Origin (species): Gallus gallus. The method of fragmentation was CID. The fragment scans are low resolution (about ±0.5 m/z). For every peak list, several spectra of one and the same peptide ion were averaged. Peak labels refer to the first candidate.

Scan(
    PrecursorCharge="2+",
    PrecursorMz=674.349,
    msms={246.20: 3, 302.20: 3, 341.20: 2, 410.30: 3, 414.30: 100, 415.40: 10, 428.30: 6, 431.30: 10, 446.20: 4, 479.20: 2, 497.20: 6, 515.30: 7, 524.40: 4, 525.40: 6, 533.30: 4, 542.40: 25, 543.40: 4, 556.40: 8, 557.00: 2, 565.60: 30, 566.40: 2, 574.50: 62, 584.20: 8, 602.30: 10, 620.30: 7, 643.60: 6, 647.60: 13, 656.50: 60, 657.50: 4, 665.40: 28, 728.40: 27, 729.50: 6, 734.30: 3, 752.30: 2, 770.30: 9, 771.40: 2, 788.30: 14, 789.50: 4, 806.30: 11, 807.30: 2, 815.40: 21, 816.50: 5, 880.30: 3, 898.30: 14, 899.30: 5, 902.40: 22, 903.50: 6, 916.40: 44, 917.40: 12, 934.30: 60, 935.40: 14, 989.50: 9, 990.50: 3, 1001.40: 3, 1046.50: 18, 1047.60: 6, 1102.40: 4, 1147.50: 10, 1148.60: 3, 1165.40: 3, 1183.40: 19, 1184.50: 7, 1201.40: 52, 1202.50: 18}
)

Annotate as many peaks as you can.
246.20,y2
302.20,b3
341.20,b4-H2O
414.30,y4
415.40,y4 13C
428.30,b5-H2O
446.20,b5
533.30,b6
542.40,y5
543.40,y5 13C
574.50,y11++
602.30,b7-H2O
620.30,b7
665.40,precursor-H2O++
728.40,y6
729.50,y6 13C
788.30,b8-H2O
806.30,b8
807.30,b8 13C
815.40,y7
816.50,y7 13C
902.40,y8
903.50,y8 13C
916.40,b9-H2O
934.30,b9
935.40,b9 13C
989.50,y9
990.50,y9 13C
1046.50,y10
1047.60,y10 13C
1102.40,b11
1147.50,y11
1148.60,y11 13C
1201.40,b12
1202.50,b12 13C

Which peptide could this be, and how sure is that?
SLTGSSSWQPAVK
Confidence: 99%

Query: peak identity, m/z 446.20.
m/z 446.20 is labelled b5, which refers to the first 5 residues (SLTGS), charge 1+.

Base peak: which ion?
Ion: y4. m/z: 414.30. Corresponds to the last 4 residues (PAVK), charge 1+.

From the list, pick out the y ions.
y2, y4, y5, y6, y7, y8, y9, y10 and y11.